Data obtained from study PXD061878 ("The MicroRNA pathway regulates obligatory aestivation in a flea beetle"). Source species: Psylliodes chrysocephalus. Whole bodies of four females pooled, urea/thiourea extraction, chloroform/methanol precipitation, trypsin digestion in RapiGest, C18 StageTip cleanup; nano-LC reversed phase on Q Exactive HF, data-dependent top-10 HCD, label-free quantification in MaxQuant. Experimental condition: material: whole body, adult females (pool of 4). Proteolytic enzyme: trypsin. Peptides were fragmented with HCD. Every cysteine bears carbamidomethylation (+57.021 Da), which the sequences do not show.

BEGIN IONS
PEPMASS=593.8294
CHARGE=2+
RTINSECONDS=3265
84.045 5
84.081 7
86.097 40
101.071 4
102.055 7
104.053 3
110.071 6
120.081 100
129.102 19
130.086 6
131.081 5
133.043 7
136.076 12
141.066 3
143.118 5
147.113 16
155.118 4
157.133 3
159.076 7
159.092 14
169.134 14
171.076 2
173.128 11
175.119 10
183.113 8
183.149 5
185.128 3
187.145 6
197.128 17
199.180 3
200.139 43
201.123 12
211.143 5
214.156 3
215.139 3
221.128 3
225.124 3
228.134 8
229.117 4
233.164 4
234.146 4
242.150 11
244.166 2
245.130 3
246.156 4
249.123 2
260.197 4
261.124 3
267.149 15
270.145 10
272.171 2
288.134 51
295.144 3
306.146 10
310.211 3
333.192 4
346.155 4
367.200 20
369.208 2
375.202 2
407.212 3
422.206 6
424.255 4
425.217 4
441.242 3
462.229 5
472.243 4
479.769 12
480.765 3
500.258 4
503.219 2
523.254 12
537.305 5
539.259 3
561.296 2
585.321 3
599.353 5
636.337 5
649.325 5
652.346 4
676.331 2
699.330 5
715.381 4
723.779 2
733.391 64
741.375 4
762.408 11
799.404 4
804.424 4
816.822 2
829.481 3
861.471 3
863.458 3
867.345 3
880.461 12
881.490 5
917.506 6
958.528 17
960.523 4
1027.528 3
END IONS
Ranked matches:
  [Acetyl]-AGVLKDDIWK (highly likely)
Molecular formula: C55H87N13O16
Precursor mass error: +4.1 ppm
Backbone bonds with an ion: 9 of 9
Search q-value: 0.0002
Taxon: Psylliodes chrysocephalus
Precursor neutral mass: 1185.644 Da
Order taken from the database: none
Marked peaks:
mz,ion
84.081,imm K-17
86.097,imm L/I
129.102,y1-18
130.086,y1-17
147.113,y1
159.092,imm W
171.076,b2
242.150,a3
270.145,b3
333.192,y2
537.305,y9^2+
561.296,y4
676.331,y5
741.375,b7
804.424,y6
917.506,y7
Likely co-fragmented peptide: GTFFPLTGMSK (2+, m/z 593.30): b2 159.076, y2 234.146, b3 306.146, y4 422.206, y5 523.254, y6 636.337, y7 733.391, y8 880.461, y9 1027.528